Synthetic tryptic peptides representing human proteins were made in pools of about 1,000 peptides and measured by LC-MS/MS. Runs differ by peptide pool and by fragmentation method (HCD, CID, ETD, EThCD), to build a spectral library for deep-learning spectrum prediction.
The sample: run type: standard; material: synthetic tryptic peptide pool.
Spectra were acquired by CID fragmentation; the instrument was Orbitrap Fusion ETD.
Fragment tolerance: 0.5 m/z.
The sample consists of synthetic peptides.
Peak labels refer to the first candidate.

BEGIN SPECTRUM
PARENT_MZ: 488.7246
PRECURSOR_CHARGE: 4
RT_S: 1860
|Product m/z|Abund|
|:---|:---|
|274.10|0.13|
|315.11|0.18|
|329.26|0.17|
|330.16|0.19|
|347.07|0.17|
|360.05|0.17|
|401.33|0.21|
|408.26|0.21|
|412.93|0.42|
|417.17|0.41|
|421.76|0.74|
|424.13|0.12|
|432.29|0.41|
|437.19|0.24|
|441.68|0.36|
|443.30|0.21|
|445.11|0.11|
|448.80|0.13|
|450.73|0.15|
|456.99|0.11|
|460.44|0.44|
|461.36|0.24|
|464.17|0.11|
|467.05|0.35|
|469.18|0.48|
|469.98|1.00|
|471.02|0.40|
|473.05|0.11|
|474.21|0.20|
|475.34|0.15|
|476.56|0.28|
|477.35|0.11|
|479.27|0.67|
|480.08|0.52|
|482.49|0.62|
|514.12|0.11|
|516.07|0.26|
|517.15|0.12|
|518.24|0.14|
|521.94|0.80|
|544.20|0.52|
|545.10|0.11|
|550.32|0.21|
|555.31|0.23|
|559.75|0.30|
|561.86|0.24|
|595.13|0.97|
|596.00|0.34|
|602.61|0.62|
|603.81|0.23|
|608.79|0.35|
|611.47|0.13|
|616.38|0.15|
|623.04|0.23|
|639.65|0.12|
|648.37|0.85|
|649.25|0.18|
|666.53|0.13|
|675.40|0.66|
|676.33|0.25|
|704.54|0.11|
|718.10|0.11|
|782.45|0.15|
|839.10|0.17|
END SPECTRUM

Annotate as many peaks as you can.
518.24: y4, 555.31: y8++, 648.37: y10++, 544.20: b5, 329.26: b6++, 718.10: b12++, 782.45: b13++, 839.10: b14++, 545.10: b5 iso1

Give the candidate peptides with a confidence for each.
1. (pyro)-QASHHIGEFC(cam)FHEIEK, 99%

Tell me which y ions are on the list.
y4, y8 and y10.

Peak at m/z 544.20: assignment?
That's b5 at m/z 544.20, in other words the first 5 residues (QASHH), charge 1+.

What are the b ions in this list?
b5, b6, b12, b13 and b14.